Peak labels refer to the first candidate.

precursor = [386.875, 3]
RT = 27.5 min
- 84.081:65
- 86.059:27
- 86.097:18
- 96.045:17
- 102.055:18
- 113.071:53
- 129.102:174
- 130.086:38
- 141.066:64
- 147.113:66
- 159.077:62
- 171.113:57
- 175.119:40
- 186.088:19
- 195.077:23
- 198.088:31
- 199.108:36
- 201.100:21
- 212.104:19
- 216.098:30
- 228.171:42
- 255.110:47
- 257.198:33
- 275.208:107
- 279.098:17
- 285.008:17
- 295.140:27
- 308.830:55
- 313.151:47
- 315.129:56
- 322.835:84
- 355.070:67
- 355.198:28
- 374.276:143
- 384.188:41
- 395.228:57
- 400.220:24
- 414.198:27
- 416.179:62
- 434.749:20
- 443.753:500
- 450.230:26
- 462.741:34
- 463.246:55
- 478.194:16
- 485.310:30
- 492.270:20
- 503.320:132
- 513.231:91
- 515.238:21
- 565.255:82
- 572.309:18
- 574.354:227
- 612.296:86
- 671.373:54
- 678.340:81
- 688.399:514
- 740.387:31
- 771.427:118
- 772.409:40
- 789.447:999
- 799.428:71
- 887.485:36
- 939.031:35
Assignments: immonium K-NH3 (84.081); immonium E (102.055); y1-H2O (129.102); y1-NH3 (130.086); b2-H2O (141.066); y1 (147.113); b2 (159.077); internal-PT-CO (171.113); internal-NA (186.088); internal-TN-H2O (198.088); internal-PT (199.108); internal-NP (212.104); internal-TN (216.098); internal-VK (228.171); b3-H2O (255.110); y2-H2O (257.198); y2 (275.208); internal-TNP-H2O (295.140); internal-TNP (313.151); internal-NAE (315.129); y3 (374.276); internal-PTNA (384.188); y7++ (395.228); internal-TNPT (414.198); internal-TNAE (416.179); y8-H2O++ (434.749); y8++ (443.753); y4-H2O (485.310); y4 (503.320); internal-PTNAE (513.231); y5 (574.354); internal-PTNAEV (612.296); y6-NH3 (671.373); y6 (688.399); y7 (789.447)
Ranked matches:
* GTNPTNAEVKK 99%
Modified residues: none | Chemical formula: C48H83N15O18 | Backbone bonds with an ion: 9 of 10 | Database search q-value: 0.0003 | From protein: Myosin light chain 1/3, skeletal muscle isoform (Myl1, P05977) | Position in protein: 77-87 | Taxon: Mus musculus | Observed mass: 1157.603 Da | Order taken from the database: G1-T2

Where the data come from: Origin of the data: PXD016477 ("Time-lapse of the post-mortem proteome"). The sample originates from Mus musculus. Sample conditions: strain: CBB6F1; material: mandible (dentary); genotype: wild type; treatment: post-mortem at 21 °C; time: 24 h post-mortem. Proteins were subjected to digestion with trypsin. The instrument used was Q Exactive.